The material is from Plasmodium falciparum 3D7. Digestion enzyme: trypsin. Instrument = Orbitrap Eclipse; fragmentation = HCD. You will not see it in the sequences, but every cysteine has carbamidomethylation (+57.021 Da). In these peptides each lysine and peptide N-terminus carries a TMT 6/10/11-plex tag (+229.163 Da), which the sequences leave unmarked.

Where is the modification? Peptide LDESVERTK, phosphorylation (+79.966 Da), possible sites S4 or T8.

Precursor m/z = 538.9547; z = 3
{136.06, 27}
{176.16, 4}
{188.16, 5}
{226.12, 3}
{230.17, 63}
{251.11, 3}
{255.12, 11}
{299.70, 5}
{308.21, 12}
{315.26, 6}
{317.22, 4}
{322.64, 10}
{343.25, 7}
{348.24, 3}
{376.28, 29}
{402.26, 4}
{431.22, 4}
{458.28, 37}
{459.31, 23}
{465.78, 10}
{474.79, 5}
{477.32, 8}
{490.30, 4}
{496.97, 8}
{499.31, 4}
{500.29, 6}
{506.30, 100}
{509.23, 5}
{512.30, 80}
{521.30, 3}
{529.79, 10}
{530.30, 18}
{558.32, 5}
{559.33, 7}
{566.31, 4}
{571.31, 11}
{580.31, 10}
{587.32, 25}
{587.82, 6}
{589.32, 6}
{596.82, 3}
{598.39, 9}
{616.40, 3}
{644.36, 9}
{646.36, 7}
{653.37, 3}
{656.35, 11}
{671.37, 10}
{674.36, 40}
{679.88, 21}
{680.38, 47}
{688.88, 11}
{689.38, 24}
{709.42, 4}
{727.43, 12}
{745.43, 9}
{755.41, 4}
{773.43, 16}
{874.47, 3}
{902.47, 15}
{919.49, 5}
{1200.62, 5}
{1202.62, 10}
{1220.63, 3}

The site is T8, that is, LDESVERT[Phospho]K. The ions b(4) at 674.36, b(5) at 773.43 and b(6) at 902.47 fit T8 and not S4.

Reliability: 98%
Explained peaks:
mz,ion
376.28,y(1)
343.25,b(1)
458.28,b(2)
587.32,b(3)
674.36,b(4)
773.43,b(5)
902.47,b(6)
529.79,b(7)^2+
459.31,y(2)-98
308.21,y(3)-98^2+
465.78,y(6)-98^2+
530.30,y(7)-98^2+
587.82,y(8)-98^2+
656.35,b(4)-18
755.41,b(5)-18
571.31,b(8)-98^2+
315.26,a(1)
559.33,a(3)
646.36,a(4)
745.43,a(5)
874.47,a(6)
506.30,precursor-98^3+
230.17,whole tag